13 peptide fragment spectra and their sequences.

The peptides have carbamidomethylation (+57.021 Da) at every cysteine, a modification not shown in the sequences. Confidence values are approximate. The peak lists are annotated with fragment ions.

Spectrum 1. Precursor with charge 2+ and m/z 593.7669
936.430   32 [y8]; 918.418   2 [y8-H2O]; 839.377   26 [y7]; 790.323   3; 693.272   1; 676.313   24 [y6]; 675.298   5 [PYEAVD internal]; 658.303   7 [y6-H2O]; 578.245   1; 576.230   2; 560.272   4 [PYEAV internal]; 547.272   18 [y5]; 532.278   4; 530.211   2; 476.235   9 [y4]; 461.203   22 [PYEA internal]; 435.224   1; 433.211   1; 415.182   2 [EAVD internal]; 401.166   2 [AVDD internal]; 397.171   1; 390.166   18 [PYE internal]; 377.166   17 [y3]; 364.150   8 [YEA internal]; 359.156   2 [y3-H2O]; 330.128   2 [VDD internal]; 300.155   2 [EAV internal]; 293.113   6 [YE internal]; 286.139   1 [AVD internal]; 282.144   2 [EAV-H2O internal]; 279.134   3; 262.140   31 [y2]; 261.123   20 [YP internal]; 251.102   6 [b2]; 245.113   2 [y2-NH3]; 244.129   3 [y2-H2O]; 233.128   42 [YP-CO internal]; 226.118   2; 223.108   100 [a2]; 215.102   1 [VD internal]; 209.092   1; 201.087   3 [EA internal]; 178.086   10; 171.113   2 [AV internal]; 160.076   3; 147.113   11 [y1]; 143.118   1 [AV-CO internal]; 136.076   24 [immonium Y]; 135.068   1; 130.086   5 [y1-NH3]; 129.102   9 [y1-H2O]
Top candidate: SYPYEAVDDK
Match confidence: 99%
Precursor error: +0.2 ppm | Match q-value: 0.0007 | Measured neutral mass: 1185.519 Da | Residues whose order the peaks leave open: S1-Y2

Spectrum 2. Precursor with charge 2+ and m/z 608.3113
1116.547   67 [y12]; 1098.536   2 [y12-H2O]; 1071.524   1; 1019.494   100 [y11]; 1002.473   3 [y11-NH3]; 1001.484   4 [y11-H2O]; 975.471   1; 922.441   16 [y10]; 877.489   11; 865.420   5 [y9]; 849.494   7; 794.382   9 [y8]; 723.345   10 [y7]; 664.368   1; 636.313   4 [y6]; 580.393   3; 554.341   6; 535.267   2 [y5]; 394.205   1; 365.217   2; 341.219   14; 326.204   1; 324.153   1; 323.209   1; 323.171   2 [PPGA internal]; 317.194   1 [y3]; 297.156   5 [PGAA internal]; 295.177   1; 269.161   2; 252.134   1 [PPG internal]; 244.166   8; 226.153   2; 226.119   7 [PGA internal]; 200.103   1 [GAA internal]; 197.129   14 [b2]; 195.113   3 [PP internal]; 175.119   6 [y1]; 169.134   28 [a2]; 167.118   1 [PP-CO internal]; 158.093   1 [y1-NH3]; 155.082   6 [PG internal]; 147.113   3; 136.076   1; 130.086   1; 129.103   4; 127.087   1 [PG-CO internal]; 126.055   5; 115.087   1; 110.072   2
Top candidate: VPPGAASTSMAAR
Match confidence: 99%
Precursor error: +0.2 ppm | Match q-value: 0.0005 | Measured neutral mass: 1214.608 Da | Residues whose order the peaks leave open: S9-M10

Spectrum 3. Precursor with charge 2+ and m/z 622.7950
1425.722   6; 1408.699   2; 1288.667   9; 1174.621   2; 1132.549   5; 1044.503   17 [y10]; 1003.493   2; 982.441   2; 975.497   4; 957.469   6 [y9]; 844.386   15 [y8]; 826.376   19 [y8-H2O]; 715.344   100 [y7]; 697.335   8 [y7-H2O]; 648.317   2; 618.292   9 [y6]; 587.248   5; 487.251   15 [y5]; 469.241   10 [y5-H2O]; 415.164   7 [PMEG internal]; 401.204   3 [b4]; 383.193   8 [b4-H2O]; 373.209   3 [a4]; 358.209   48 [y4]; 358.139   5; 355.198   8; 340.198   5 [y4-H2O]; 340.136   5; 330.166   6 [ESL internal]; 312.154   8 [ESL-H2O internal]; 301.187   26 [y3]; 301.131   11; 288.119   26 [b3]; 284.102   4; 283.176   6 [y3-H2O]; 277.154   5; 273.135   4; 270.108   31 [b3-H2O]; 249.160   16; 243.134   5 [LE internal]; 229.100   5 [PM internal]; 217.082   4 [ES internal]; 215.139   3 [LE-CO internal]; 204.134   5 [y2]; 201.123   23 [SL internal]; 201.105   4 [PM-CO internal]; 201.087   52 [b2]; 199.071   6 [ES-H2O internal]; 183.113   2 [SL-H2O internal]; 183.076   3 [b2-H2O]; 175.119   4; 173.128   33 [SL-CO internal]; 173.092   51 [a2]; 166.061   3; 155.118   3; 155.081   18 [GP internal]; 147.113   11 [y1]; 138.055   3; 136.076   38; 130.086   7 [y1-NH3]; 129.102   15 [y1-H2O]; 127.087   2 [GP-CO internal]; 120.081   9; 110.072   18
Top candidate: AESLEPMEGPGK
Match confidence: 99%
Precursor error: -0.0 ppm | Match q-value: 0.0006 | Measured neutral mass: 1243.575 Da | Residues whose order the peaks leave open: A1-E2

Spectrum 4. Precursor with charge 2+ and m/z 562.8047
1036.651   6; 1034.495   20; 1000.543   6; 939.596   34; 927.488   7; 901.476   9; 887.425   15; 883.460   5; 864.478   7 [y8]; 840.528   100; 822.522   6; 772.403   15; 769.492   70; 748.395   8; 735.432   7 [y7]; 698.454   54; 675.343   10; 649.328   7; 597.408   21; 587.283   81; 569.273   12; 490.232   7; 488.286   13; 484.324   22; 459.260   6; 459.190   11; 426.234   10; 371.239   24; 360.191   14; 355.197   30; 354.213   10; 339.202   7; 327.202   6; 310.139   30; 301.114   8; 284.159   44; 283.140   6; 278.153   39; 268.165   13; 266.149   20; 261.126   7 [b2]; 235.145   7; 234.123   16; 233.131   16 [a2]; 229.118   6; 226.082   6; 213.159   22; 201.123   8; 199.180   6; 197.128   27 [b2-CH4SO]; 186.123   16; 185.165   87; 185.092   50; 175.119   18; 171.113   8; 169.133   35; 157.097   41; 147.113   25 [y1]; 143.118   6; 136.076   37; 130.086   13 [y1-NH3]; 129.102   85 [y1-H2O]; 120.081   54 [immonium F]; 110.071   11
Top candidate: M(ox)LEAALFVSK
Match confidence: 90%
Precursor error: +0.1 ppm | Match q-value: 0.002 | Measured neutral mass: 1123.595 Da | Residues whose order the peaks leave open: M1-L2, A4-S9

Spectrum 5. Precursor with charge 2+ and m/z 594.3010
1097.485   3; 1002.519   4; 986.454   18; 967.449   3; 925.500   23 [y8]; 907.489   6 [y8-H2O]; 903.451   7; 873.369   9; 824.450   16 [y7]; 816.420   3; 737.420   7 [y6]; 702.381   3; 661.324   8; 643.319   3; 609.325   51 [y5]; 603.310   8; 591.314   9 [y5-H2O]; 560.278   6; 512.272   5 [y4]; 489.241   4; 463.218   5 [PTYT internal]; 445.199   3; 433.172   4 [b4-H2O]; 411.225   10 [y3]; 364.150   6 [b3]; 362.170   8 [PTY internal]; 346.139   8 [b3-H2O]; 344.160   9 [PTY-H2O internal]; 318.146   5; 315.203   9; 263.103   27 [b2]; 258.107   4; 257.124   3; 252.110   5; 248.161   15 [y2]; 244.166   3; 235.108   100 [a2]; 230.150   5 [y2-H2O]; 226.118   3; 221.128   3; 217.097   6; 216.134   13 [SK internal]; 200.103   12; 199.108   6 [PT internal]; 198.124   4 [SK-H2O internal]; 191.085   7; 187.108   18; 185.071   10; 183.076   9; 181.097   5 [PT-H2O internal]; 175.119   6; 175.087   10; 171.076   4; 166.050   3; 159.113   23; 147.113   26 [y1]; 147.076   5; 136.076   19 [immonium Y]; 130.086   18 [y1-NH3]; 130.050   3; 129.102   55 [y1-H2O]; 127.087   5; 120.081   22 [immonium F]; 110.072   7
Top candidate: DFTSKPTYTK
Match confidence: 99%
Precursor error: +0.4 ppm | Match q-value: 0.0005 | Measured neutral mass: 1186.587 Da | Residues whose order the peaks leave open: D1-F2

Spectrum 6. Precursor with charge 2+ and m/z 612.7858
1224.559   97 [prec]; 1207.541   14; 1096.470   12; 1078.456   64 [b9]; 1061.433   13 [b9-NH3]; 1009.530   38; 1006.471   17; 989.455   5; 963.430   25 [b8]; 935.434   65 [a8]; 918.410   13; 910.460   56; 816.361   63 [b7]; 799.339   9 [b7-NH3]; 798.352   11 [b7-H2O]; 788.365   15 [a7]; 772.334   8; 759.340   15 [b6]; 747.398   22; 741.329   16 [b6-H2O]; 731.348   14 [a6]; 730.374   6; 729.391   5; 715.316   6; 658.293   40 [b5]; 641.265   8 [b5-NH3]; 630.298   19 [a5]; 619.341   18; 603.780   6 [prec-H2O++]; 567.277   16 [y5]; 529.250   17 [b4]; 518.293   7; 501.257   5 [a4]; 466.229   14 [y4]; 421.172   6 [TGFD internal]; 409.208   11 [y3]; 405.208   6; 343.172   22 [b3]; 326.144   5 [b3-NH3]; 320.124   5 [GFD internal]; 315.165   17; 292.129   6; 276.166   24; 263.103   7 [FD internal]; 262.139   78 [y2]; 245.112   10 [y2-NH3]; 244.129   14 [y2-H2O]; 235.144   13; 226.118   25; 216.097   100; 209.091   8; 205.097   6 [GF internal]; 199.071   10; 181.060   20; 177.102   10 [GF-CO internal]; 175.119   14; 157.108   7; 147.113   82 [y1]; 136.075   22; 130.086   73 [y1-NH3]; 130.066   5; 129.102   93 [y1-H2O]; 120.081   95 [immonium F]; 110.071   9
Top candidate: RGEWETGFDK
Match confidence: 99%
Precursor error: -0.0 ppm | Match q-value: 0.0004 | Measured neutral mass: 1223.557 Da | Residues whose order the peaks leave open: R1-E3

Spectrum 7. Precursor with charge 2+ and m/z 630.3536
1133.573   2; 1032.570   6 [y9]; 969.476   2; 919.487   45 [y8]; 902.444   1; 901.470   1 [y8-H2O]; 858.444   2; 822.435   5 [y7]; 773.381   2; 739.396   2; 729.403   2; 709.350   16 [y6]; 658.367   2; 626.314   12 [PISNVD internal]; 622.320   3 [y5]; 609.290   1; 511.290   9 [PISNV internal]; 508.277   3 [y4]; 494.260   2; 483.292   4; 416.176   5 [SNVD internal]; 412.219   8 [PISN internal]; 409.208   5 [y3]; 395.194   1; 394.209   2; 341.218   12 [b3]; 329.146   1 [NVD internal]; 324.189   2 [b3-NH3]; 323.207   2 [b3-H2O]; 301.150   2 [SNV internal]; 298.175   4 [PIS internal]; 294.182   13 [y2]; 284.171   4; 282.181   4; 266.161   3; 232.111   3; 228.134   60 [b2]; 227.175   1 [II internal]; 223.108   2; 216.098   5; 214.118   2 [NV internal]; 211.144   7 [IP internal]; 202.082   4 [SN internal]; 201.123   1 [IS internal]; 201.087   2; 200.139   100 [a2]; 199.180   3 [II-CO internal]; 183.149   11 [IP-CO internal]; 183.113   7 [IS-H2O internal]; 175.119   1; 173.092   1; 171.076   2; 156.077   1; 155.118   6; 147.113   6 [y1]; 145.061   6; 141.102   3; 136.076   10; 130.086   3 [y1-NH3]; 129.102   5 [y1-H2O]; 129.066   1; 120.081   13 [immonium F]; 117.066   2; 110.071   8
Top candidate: NIIPISNVDFK
Match confidence: 99%
Precursor error: +0.4 ppm | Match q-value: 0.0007 | Measured neutral mass: 1258.693 Da | Residues whose order the peaks leave open: N1-I2

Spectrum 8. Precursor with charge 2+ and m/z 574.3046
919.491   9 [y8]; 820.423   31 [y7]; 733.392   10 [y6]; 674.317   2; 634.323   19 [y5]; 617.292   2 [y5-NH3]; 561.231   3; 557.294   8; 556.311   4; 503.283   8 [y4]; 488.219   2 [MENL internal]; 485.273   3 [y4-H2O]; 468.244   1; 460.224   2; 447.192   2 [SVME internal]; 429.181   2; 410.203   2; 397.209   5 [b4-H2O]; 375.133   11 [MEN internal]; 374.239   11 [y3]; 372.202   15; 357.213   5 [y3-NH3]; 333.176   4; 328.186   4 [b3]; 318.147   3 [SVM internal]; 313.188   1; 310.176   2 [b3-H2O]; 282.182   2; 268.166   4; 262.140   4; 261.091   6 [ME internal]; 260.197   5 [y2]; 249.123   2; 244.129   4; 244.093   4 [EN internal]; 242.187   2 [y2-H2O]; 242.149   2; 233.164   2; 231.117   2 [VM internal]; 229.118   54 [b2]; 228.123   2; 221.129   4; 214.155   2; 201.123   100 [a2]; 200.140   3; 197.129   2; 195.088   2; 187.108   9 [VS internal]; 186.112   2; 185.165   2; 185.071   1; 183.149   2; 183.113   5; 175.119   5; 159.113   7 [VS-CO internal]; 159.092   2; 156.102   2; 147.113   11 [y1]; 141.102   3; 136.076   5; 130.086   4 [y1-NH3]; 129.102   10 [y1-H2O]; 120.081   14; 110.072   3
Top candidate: DLVSVMENLK
Match confidence: 99%
Precursor error: -0.7 ppm | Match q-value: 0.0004 | Measured neutral mass: 1146.595 Da | Residues whose order the peaks leave open: D1-L2

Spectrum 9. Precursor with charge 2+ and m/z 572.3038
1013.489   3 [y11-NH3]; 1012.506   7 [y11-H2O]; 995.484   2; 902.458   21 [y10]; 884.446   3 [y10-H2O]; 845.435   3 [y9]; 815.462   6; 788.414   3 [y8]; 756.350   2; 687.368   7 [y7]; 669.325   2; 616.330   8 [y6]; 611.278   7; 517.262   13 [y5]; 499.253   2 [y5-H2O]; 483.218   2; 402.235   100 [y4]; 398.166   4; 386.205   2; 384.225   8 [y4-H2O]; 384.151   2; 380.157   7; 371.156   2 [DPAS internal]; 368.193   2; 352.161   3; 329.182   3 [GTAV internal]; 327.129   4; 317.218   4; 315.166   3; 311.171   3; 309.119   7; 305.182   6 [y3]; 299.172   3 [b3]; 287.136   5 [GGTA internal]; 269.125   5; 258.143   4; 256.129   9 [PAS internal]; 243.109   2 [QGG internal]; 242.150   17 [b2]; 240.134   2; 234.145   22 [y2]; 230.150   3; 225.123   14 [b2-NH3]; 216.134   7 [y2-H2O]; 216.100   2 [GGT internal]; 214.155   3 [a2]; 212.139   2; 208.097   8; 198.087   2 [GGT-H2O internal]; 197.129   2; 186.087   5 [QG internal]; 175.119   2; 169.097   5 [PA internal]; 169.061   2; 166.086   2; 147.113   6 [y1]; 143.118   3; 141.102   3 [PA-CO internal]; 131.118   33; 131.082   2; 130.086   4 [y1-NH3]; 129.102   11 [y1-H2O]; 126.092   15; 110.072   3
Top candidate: IQGGTAVDPASK
Match confidence: 99%
Precursor error: -0.1 ppm | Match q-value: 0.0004 | Measured neutral mass: 1142.593 Da | Residues whose order the peaks leave open: I1-Q2

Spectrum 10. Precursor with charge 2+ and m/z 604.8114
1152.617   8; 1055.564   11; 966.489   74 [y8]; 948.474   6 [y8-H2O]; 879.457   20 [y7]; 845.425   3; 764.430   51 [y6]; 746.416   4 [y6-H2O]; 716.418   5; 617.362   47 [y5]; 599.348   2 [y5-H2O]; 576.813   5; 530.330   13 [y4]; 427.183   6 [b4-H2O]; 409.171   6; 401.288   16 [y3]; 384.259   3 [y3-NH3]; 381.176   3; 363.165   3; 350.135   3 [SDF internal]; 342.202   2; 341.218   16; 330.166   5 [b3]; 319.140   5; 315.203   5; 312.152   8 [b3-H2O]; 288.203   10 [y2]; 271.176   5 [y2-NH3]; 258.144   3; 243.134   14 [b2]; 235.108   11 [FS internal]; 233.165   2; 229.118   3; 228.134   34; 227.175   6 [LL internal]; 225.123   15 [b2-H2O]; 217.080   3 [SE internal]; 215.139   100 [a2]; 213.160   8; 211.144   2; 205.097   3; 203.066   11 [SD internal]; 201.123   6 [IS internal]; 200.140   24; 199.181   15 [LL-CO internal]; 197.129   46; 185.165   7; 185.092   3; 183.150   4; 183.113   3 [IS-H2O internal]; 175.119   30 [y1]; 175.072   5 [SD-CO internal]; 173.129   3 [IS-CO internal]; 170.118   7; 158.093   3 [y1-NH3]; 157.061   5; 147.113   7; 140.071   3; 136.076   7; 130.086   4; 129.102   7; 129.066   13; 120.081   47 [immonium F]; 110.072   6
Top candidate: EISDFSELLR
Match confidence: 99%
Precursor error: -0.2 ppm | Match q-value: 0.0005 | Measured neutral mass: 1207.608 Da | Residues whose order the peaks leave open: E1-I2

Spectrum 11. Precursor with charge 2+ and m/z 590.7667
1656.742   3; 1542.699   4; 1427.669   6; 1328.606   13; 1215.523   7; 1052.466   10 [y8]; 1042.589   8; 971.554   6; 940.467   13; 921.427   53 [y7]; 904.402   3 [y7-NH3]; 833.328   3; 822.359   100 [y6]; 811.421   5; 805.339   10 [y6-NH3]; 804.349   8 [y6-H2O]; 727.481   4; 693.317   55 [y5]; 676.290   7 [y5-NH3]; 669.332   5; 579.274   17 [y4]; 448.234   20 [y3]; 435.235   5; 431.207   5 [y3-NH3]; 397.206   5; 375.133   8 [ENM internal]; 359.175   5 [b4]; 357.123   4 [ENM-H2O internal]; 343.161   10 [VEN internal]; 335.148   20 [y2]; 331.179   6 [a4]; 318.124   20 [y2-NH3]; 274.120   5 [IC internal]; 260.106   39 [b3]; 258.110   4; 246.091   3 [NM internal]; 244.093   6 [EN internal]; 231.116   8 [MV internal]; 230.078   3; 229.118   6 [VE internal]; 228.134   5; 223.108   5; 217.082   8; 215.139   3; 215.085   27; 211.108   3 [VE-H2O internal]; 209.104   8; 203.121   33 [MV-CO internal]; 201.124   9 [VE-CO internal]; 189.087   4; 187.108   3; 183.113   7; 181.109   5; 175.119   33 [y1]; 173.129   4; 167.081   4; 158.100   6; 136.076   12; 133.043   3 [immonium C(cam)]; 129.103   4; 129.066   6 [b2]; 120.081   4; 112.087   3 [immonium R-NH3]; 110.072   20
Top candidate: GAMVENMICR
Match confidence: 99%
Precursor error: -0.9 ppm | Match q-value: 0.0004 | Measured neutral mass: 1179.519 Da | Residues whose order the peaks leave open: G1-A2

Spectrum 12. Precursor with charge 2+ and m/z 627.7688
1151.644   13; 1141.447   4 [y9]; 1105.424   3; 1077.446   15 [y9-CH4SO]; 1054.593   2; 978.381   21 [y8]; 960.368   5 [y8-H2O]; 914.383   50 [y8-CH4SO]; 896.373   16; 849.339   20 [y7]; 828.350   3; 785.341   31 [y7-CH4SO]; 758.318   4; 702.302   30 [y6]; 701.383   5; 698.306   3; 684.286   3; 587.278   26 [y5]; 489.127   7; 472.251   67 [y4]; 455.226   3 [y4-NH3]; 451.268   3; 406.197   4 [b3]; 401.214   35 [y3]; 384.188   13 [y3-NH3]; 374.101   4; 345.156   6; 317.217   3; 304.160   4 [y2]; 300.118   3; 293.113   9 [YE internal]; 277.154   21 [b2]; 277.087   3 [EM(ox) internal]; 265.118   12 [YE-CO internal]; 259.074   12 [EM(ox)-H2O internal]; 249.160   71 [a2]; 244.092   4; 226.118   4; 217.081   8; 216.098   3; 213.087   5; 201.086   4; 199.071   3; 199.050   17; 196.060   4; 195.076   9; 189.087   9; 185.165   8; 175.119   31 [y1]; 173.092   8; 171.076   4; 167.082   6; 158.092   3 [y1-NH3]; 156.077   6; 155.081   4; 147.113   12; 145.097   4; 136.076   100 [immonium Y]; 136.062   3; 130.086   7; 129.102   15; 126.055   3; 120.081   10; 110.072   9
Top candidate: LYEM(ox)DDAPER
Match confidence: 99%
Precursor error: -0.3 ppm | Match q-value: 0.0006 | Measured neutral mass: 1253.523 Da | Residues whose order the peaks leave open: none

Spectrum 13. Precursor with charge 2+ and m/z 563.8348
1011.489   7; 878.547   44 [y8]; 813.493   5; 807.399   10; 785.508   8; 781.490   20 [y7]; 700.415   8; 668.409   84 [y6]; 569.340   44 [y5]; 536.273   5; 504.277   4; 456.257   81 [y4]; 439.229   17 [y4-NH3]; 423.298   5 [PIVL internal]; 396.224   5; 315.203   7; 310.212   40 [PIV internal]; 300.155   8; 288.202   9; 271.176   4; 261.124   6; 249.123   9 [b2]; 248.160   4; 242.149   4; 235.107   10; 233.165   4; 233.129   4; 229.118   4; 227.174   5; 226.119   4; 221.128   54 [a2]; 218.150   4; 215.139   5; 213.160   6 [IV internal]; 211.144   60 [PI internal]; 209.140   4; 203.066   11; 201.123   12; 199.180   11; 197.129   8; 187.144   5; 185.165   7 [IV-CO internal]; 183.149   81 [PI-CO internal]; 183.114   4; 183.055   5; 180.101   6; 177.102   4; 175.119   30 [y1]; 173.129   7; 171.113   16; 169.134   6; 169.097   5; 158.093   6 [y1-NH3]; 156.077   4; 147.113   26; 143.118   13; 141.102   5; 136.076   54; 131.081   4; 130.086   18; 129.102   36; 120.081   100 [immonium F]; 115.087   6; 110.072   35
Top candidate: TFPIVLPPSR
Match confidence: 99%
Precursor error: +0.4 ppm | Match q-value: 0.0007 | Measured neutral mass: 1125.655 Da | Residues whose order the peaks leave open: T1-F2, P7-S9

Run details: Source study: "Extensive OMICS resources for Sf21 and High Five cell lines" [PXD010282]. Species in the dataset: Spodoptera frugiperda and Trichoplusia ni. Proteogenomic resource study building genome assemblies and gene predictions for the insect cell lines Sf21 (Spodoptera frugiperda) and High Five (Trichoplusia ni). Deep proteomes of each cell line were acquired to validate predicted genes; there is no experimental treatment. Enzymatic digestion was performed using trypsin. Processing: isotope clusters collapsed and converted to charge 1; other peaks left as measured.